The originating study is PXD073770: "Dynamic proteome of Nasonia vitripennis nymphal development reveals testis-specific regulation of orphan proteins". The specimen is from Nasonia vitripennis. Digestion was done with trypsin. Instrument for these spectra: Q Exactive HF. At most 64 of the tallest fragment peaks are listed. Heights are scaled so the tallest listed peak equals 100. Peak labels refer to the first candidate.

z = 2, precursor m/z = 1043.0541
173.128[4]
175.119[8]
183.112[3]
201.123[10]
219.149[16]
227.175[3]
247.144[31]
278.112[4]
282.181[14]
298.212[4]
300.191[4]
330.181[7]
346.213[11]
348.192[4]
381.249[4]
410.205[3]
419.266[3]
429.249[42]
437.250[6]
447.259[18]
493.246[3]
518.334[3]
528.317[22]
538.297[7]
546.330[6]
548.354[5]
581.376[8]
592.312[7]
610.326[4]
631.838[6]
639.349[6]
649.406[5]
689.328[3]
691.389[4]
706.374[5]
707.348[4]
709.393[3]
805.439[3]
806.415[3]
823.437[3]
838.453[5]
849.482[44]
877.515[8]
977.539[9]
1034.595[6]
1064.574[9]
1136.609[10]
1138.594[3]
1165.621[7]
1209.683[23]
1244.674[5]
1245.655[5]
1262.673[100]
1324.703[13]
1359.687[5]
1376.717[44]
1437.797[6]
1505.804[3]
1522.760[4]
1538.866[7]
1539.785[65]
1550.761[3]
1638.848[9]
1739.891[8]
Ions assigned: 175.119 y1 +R, 437.250 y3 +YV, 538.297 y4 +T, 639.349 y5 +T, 849.482 y7 +PL, 977.539 y8 +Q, 1064.574 y9 +S, 1165.621 y10 +T, 1262.673 y11 +P, 631.838 y11^2+, 1376.717 y12 +N, 1539.785 y13 +Y, 1638.848 y14 +V, 1739.891 y15 +T, 247.144 b2 +FV, 346.213 b3 +V, 447.259 b4 +T, 546.330 b5 +V, 709.393 b6 +Y, 823.437 b7 +N, 1244.674 y11-H2O, 1245.655 y11-NH3, 1359.687 y12-NH3, 1522.760 y13-NH3, 429.249 b4-H2O, 528.317 b5-H2O, 806.415 b7-NH3, 219.149 a2, 419.266 a4, 518.334 a5, 173.128 int(VT-CO), 183.112 int(VT-H2O), 201.123 int(VT), 278.112 int(YN), 282.181 int(VVT-H2O), 300.191 int(VVT)
Proposed peptide: FVVTVYNPTSQPLTTYVR
Estimated confidence: 99%
Other contenders: nothing close
PTMs: none | Bonds covered: 14 of 17 | Order not shown by the fragments: F1-V2, P12-L13, Y16-V17